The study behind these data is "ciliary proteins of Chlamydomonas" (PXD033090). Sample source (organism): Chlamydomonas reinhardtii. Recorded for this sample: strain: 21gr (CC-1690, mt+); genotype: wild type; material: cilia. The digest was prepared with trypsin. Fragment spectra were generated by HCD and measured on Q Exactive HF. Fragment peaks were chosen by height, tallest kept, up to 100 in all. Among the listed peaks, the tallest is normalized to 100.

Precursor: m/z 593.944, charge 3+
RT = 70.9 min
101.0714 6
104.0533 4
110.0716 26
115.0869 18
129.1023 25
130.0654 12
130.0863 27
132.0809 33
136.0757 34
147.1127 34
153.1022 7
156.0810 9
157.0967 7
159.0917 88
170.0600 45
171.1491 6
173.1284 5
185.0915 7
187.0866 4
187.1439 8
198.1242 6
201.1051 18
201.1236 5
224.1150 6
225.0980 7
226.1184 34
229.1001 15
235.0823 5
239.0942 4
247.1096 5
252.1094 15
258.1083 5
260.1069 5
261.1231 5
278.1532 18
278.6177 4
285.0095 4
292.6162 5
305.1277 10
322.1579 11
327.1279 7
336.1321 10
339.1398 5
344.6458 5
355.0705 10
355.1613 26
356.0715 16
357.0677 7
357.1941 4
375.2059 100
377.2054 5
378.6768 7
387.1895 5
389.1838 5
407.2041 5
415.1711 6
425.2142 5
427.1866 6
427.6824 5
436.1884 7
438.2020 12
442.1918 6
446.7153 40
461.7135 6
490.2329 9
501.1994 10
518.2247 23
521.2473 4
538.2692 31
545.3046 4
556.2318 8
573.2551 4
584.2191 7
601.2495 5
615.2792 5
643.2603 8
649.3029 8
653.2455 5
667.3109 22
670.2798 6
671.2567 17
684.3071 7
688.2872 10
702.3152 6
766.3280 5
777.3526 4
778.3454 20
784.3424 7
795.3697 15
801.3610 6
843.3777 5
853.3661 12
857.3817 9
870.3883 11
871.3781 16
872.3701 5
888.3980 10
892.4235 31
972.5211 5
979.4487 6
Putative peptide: WYNHSLSPQEYPMK (99%)
Formula: C82H114N20O23S; Calculated monoisotopic mass: 1778.8086 Da; Intensity explained: 73%; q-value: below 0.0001; Protein's organism: Chlamydomonas reinhardtii
Ions assigned:
mz,ion
101.0714,imm(Q)
104.0533,imm(M)
110.0716,imm(H)
129.1023,y1-H2O
130.0863,y1-NH3
136.0757,imm(Y)
147.1127,y1
157.0967,SP-CO internal
159.0917,imm(W)
173.1284,SL-CO internal
185.0915,SP internal
198.1242,PQ-CO internal
201.1051,PM-CO internal
201.1236,SL internal
224.1150,NH-CO internal
225.0980,HS internal
226.1184,PQ internal
229.1001,PM internal
252.1094,NH internal
258.1083,QE internal
261.1231,y2-NH3
278.1532,y2
292.6162,b4-NH3++
322.1579,a2
336.1321,b5-NH3++
339.1398,NHS internal
344.6458,b5++
355.1613,PQE internal
357.1941,y3-H2O
375.2059,y3
389.1838,y6-H2O++
415.1711,YNH internal
425.2142,HSLS internal
436.1884,b7-NH3++
438.2020,y7-NH3++
442.1918,SPQE internal
446.7153,y7++
490.2329,y8++
518.2247,PQEY internal
521.2473,y4-NH3
538.2692,y4
573.2551,a4
584.2191,b4-NH3
601.2495,b4
615.2792,PQEYP internal
649.3029,y5-H2O
667.3109,y5
670.2798,b5-H2O
671.2567,b5-NH3
688.2872,b5
777.3526,y6-H2O
778.3454,y6-NH3
784.3424,b6-NH3
795.3697,y6
801.3610,b6
870.3883,b7-H2O
871.3781,b7-NH3
888.3980,b7
892.4235,y7
979.4487,y8